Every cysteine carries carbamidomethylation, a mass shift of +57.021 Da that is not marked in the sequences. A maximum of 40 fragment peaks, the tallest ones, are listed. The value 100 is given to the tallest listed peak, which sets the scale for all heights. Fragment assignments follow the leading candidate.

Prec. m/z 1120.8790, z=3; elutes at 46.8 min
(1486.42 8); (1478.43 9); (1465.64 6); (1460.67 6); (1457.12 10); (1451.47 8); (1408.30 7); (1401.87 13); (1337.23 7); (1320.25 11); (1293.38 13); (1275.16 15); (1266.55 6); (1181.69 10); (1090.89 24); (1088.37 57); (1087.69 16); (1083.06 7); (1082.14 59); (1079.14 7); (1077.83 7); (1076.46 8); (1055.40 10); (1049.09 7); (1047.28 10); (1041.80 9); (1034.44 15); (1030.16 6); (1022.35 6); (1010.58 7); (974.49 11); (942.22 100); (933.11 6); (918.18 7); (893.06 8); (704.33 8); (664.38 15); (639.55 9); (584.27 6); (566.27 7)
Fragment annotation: 664.38 is y6+, 639.55 is y12++, 942.22 is y18++, 1090.89 is y21++, 1320.25 is y25++, 1401.87 is y26++, 1465.64 is y27++, 1010.58 is y28+++, 1293.38 is b11+, 1478.43 is b13+, 566.27 is y6-H3PO4+, 933.11 is y18-H2O++, 1082.14 is y21-H2O++, 704.33 is b6-H2O+, 1047.28 is b9-H2O+, 974.49 is b28-H3PO4+++, 1034.44 is y20++ or y29+++, 1457.12 is y27-H2O++ or y27-NH3++, 1088.37 is precursor-H3PO4+++
Proposed peptides: {"EMAVQYDVEDLGQPPKAPDTVSVVKPGS[+79.9663]PAR": 0.85}
Mods: phosphorylation on S28
Error: +1.3 ppm
Backbone bonds with an ion: 9 of 30
Observed mass: 3359.615 Da
Order not fixed by the main ion series: E1-A3, D7-D10, G12-Q13, P14-D19, T20-K25, P26-R31

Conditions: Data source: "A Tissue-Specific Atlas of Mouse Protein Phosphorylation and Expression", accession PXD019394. The sample was obtained from Mus musculus. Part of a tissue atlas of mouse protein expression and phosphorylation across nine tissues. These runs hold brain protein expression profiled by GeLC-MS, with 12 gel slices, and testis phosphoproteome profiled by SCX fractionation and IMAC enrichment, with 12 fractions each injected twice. Tissue protein extracts separated by SDS-PAGE (65 µg), gel slices digested in-gel with trypsin; phosphopeptides enriched by SCX fractionation and IMAC; LC-MS/MS on LTQ-Velos-Orbitrap. Recorded for this sample: run type: fraction series; material: testis; extract: phosphopeptides, SCX-IMAC enrichment; fraction: 8. The peptides come from proteins digested with trypsin. Ions fragmented via CID. Fragment tolerance: 0.5 m/z.